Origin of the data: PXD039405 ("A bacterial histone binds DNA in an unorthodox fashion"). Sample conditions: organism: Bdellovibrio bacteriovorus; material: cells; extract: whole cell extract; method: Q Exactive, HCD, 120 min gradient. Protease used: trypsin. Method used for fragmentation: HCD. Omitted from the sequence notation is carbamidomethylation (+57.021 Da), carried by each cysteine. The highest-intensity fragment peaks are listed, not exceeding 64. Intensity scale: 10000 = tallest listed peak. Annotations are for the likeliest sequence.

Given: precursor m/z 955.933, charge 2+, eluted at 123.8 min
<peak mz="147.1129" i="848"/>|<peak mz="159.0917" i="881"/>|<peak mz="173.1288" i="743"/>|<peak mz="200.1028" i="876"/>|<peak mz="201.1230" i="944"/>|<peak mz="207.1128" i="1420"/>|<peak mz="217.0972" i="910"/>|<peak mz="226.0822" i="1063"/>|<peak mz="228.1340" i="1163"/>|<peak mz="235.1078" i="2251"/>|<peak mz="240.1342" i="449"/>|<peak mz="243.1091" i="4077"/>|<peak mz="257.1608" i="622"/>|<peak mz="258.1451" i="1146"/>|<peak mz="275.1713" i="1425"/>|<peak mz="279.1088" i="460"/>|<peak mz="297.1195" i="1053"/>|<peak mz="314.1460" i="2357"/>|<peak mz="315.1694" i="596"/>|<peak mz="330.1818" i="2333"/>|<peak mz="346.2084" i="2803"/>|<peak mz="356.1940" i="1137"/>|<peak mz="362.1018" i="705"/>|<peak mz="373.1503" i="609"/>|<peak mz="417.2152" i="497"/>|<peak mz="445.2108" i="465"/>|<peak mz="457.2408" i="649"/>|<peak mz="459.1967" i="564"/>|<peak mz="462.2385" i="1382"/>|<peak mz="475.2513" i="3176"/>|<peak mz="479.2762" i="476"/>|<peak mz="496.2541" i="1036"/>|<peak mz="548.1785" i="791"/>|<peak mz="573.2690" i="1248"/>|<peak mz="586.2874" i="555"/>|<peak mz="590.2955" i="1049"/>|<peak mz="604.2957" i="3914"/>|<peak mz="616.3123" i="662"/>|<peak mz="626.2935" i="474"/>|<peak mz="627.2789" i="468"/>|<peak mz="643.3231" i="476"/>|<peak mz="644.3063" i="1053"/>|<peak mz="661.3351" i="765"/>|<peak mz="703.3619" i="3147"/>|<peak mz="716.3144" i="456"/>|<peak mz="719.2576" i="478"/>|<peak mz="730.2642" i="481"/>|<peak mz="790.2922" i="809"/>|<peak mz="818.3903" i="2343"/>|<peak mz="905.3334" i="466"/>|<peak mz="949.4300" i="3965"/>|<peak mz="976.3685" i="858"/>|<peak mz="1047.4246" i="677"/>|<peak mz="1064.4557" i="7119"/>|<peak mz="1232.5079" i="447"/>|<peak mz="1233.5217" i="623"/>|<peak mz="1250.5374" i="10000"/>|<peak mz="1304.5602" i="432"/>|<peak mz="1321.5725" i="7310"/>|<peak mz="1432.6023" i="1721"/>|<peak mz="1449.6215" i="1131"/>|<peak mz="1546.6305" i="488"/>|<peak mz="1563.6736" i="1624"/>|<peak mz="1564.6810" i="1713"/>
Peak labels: 147.11 [y1 +K], 275.17 [y2 +Q], 346.21 [y3 +A], 475.25 [y4 +E], 604.30 [y5 +E], 703.36 [y6 +V], 818.39 [y7 +D], 949.43 [y8 +M], 1064.46 [y9 +D], 1250.54 [y10 +W], 1321.57 [y11 +A], 1449.62 [y12 +Q], 1563.67 [y13 +N], 235.11 [b2 +FS], 462.24 [b4 +IN], 590.30 [b5 +Q], 661.34 [b6 +A], 257.16 [y2-18], 258.15 [y2-17], 457.24 [y4-18], 586.29 [y5-18], 1047.42 [y9-17], 1432.60 [y12-17], 716.31 [y12-18(2+)], 217.10 [b2-18], 330.18 [b3-18], 445.21 [b4-17], 573.27 [b5-17], 643.32 [b6-18], 644.31 [b6-17], 207.11 [a2], 173.13 [int SI-28], 200.10 [int QA], 201.12 [int SI], 228.13 [int IN], 243.11 [int NQ], 314.15 [int NQA], 356.19 [int INQ], 362.10 [int DMD], 373.15 [int AWD], 548.18 [int WDMD], 159.09 [Imm-W], 1564.68 [y13 M+1]
Putative IDs:
1. FSINQAWDMDVEEAQK, high
Elemental formula: C83H123N21O29S; Share of listed intensity explained: 87%; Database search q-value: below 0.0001; Protein match: Enoyl-CoA hydratase (B9G79_09810, A0A1Z3N8T1); Protein positions: 217-232; Protein's organism: Bdellovibrio bacteriovorus; Stretches of unproven order: F1-S2